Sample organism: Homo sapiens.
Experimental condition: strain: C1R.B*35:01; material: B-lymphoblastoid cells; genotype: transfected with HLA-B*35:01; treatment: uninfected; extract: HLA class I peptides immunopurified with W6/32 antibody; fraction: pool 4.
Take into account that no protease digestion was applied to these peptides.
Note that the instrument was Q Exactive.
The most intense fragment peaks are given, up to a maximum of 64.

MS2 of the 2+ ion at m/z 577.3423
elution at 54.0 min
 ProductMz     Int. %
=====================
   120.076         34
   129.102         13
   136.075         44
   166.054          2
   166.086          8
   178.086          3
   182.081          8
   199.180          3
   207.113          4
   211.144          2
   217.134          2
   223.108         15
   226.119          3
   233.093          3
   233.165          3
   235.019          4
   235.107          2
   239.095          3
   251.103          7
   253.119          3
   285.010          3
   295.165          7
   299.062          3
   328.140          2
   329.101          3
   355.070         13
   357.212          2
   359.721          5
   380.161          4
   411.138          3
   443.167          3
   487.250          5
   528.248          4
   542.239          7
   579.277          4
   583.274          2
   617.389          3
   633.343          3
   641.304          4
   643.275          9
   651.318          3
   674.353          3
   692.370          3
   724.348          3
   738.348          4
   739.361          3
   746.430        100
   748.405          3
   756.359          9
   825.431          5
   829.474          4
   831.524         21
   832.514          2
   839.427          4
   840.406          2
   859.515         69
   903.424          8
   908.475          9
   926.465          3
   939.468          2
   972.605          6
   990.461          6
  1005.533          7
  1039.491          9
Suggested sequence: LPRHLEIIY
Confidence in the match: very high, 99%
Other possibilities: -
PTMs: none | Elemental formula: C55H88N14O13 | Monoisotopic mass: 1152.6655 Da | Neutral mass: 1152.670 Da | Order not shown by the fragments: L1-P2, R3-L5
Assignments:
ion	m/z
immonium Y	136.075
y1	182.081
b2	211.144
y2	295.165
b5	617.389
internal PRHLE	633.343
b6	746.430
a7	831.524
b7	859.515
b8	972.605
Likely co-fragmented peptide: YSFLDKM[+15.9949]SF (2+, m/z 577.27): y1 166.086, b2 251.103, y2 253.119, y4 528.248, y5 643.275, y6 756.359, y7 903.424, y8 990.461